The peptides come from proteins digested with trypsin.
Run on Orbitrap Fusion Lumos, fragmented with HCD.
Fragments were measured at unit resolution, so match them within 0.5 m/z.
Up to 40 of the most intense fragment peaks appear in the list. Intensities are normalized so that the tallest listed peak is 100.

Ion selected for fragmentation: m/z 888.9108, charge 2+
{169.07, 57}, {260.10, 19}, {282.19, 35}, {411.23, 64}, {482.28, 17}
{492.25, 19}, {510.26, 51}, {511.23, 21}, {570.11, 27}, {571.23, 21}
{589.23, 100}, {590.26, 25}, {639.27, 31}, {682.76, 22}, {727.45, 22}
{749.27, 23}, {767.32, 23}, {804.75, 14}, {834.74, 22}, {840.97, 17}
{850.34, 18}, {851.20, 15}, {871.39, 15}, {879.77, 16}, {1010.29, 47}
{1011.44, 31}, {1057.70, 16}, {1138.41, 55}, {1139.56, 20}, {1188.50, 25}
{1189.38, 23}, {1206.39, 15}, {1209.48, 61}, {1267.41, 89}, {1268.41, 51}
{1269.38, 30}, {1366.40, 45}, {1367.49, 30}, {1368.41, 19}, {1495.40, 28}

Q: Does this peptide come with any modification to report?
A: Reportable modification: yes; carbamidomethylation on C8 and carbamidomethylation on C10.

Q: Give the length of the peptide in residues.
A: Its length is 15 residues.

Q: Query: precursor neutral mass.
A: The value is 1775.807 Da, the product of (m/z − 1.00728) and 2.

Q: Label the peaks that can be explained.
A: {"169.07": "b2+", "282.19": "b3+", "411.23": "b4+", "482.28": "a5+", "492.25": "b5-H2O+ or y4+", "510.26": "b5+", "511.23": "b5+ M+1", "570.11": "y9++", "589.23": "y5+", "590.26": "y5+ M+1", "639.27": "b6+", "749.27": "y6+", "767.32": "b7+", "804.75": "y13++", "850.34": "y7+", "879.77": "prec-H2O++", "1010.29": "y8+", "1011.44": "y8+ M+1", "1138.41": "y9+", "1139.56": "y9+ M+1", "1188.50": "b10+", "1189.38": "b10+ M+1", "1267.41": "y10+", "1268.41": "y10+ M+1", "1366.40": "y11+", "1367.49": "y11+ M+1", "1495.40": "y12+"}

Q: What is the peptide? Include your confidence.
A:
* PALEVEQC[Carbamidomethyl]TC[Carbamidomethyl]PPGYR (0.90)

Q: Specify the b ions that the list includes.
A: b2, b3, b4, b5, b6, b7 and b10.